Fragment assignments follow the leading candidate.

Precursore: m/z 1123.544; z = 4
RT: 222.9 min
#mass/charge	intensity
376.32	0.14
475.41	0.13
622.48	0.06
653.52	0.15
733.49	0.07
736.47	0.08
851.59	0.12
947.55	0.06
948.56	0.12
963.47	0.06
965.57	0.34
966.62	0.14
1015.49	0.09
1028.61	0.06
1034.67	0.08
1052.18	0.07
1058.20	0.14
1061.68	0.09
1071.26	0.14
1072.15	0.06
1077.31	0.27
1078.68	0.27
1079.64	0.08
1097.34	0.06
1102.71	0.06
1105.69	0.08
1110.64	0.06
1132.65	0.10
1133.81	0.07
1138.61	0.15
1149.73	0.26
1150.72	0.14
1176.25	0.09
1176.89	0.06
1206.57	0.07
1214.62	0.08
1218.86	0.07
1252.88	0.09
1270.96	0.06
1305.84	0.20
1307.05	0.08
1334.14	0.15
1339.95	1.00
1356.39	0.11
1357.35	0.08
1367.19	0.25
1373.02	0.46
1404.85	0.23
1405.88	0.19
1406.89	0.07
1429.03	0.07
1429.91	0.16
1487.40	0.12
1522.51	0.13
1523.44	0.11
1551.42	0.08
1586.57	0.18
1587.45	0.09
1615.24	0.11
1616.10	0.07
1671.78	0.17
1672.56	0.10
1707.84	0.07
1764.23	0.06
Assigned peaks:
| m/z | ion |
|---|---|
| 376.32 | y1 +K[+229.1629] |
| 475.41 | y2 +V |
| 622.48 | y3 +F |
| 736.47 | y4 +N |
| 851.59 | y5 +D |
| 965.57 | y6 +N |
| 1149.73 | y8 +AL |
| 1028.61 | y18++ |
| 1097.34 | y19++ +H |
| 733.49 | b5 |
| 963.47 | b7 +TE |
| 1206.57 | b9 +DQ |
| 653.52 | b10++ +V |
| 1404.85 | b11 +V |
| 1058.20 | b17++ |
| 1218.86 | b20++ +N[-17.0265]SH |
| 1356.39 | b23++ +SST |
| 1487.40 | b25++ +FD |
| 1551.42 | b27++ +AG |
| 1615.24 | b29++ +AG |
| 1671.78 | b30++ +I |
| 948.56 | y6-NH3 |
| 1061.68 | y7-NH3 |
| 1078.68 | y7 or b8 |
| 1305.84 | b22++ or b10 |
| 1429.91 | b24++ or y12-H2O |
| 966.62 | y6 M+1 |
| 1150.72 | y8 M+1 |
| 1405.88 | b11 M+1 |
Top hit: [+229.1629]-GILGYTEDQVVSC[+57.0215]DFNSN[-17.0265]SHSSTFDAGAGIALNDNFVK[+229.1629] - toss-up; else [+229.1629]-GILGYTEDQVVSC[+57.0215]DFN[-17.0265]SNSHSSTFDAGAGIALNDNFVK[+229.1629] - long shot
Positional isomers that this scan does not fully resolve.

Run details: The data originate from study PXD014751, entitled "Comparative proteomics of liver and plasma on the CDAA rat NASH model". The sample analysed here came from Rattus norvegicus. Sample conditions: strain: Han Wistar (RjHan:WI); time: 12 weeks on diet; diet: CDAA and CSAA animals mixed in one TMT plex. The protease used was trypsin. Spectra were recorded on Orbitrap Fusion Lumos using CID fragmentation. Fragment m/z values are accurate only to about 0.5.